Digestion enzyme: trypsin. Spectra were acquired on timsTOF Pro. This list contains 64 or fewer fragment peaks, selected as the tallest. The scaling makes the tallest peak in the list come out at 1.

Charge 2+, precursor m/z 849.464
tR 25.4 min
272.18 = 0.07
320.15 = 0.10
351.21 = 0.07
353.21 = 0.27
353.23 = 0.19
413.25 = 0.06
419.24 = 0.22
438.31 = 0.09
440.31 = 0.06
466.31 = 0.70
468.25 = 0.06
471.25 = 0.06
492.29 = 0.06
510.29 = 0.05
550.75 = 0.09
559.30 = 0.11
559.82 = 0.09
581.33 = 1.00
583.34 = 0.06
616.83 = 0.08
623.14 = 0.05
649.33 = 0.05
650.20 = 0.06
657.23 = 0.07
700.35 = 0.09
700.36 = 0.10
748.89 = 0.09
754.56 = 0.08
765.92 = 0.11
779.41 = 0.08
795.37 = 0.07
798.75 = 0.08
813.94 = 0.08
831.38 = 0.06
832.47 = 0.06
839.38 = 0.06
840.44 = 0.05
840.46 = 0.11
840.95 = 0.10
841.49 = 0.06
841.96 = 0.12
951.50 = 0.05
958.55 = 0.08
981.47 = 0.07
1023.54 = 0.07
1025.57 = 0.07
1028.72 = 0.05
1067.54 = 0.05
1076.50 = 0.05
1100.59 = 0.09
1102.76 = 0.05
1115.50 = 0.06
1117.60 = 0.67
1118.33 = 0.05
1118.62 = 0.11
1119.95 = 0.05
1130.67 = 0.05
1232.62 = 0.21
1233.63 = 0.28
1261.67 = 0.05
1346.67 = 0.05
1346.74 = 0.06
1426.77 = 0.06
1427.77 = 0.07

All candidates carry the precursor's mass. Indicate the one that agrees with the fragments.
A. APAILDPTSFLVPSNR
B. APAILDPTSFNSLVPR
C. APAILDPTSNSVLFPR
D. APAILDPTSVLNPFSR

Answer: C, APAILDPTSNSVLFPR. b and y ions with a match: 9 for A, 10 for B, 12 for C and 9 for D.

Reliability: firm
Labelled peaks: y3 (419.24); y7 (832.47); y10 (1117.60); y10^2 (559.30); y11 (1232.62); y11^2 (616.83); y15^2 (813.94); b4 (353.21); b5 (466.31); b6 (581.33); b11 (1067.54); b14 (1426.77); y10-17 (1100.59); b13-18 (1261.67); prec-18^2 (840.46); prec-17^2 (840.95); PAILD internal (510.29); y11+i (1233.63); b14+i (1427.77)